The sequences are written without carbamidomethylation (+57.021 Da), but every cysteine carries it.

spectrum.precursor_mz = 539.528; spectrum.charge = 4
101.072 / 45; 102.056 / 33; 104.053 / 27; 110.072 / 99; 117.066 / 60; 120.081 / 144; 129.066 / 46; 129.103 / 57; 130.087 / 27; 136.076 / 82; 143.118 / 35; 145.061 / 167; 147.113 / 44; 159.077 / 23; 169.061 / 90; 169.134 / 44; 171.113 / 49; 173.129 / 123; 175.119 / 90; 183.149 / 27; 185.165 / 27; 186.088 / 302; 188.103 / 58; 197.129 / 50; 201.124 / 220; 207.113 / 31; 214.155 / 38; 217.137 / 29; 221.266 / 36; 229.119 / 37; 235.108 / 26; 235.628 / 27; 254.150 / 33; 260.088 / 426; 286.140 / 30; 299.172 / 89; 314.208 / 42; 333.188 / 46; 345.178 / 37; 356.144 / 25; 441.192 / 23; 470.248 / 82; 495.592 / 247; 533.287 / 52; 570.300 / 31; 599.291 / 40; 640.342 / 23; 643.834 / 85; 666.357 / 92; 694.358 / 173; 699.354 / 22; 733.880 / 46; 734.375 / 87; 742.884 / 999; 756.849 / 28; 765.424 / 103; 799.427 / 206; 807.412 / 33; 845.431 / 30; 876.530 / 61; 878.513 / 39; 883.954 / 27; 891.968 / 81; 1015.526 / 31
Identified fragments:
101.072: Q immonium
102.056: E immonium
110.072: H immonium
117.066: a2
120.081: F immonium
143.118: LG-CO internal
145.061: b2
159.077: TG internal
171.113: LG internal
175.119: y1
186.088: GQ internal
201.124: DL-CO internal
229.119: DL internal
235.628: y4(2+)
260.088: b3
286.140: GDL internal
299.172: LGQ internal
333.188: y3
470.248: y4
495.592: y13(3+)
533.287: y14(3+)
599.291: y5
640.342: PTGIRD internal
643.834: y11(2+)
694.358: y12(2+)
733.880: y13-H2O(2+)
734.375: y13-NH3(2+)
742.884: y13(2+)
799.427: y14(2+)
845.431: y7
891.968: y16(2+)
Peptide call: SGDLGQLPTGIRDFVEHSAR, very high, 99%
Modifications: none
Formula: C92H147N29O31
Matched intensity: 73%
Backbone bonds with an ion: 12 of 19
From protein: Phosphoenolpyruvate carboxykinase [GTP], mitochondrial (PCK2, Q16822)
Protein's organism: Homo sapiens

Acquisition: Organism(s): Homo sapiens. Conditions of this sample: material: kidney tissue; method: LC-MS/MS, Q Exactive HF. Spectra were acquired by HCD fragmentation.